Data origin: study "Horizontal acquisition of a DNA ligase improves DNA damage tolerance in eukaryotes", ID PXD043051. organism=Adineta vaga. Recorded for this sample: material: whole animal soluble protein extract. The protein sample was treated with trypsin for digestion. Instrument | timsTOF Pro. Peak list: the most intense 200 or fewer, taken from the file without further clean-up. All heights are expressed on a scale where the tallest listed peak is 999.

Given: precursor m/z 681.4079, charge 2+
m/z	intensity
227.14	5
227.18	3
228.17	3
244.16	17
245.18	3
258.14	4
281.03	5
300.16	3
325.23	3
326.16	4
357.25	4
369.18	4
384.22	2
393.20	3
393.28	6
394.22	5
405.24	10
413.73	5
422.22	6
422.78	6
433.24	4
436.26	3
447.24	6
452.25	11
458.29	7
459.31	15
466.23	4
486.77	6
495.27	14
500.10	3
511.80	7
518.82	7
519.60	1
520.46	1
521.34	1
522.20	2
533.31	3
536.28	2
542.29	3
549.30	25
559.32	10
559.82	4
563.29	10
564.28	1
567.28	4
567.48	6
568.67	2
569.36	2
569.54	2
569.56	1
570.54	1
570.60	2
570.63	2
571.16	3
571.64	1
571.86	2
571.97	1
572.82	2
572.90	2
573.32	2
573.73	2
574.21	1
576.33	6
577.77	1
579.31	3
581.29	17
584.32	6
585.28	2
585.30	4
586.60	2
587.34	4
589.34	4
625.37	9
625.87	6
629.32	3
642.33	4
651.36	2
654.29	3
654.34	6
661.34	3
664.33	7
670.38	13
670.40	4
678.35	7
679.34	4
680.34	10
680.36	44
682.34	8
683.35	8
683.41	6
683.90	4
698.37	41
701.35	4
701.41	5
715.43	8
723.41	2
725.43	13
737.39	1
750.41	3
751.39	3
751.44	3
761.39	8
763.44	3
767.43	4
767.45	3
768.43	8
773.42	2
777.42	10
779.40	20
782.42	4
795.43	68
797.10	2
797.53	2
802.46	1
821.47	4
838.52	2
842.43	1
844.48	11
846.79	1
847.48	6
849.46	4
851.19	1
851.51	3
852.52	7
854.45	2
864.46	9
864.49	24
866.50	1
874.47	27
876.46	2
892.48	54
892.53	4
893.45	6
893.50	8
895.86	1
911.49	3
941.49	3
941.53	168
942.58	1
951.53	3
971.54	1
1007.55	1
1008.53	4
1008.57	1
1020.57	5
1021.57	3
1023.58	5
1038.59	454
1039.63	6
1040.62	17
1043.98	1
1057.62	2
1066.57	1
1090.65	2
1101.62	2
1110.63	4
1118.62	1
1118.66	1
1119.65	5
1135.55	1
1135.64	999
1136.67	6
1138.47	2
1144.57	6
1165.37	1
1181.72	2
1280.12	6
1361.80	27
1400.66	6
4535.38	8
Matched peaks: 244.16 y2; 357.25 y3; 587.34 y5; 715.43 y6; 844.48 y7; 941.53 y8; 1038.59 y9; 1135.64 y10; 227.18 b2; 227.14 y2-17; 1020.57 y9-18; 1118.62 y10-17; 559.32 y10-18^2; 1101.62 b10-17; 1361.80 precursor; 258.14 internal-EK; 452.25 internal-PPEK; 549.30 internal-PPPEK; 581.29 internal-PPEKE; 678.35 internal-PPPEKE; 682.34 internal-PPEKET; 698.37 internal-PEKETL; 559.82 y10-18^2 M+1
Suggested sequence: LLPPPEKETLPK
Assignment confidence: probable
Chemical formula: C64H108N14O18 | Theoretical neutral mass: 1360.7966 Da | Error: +3.4 ppm | Matched intensity: 69% | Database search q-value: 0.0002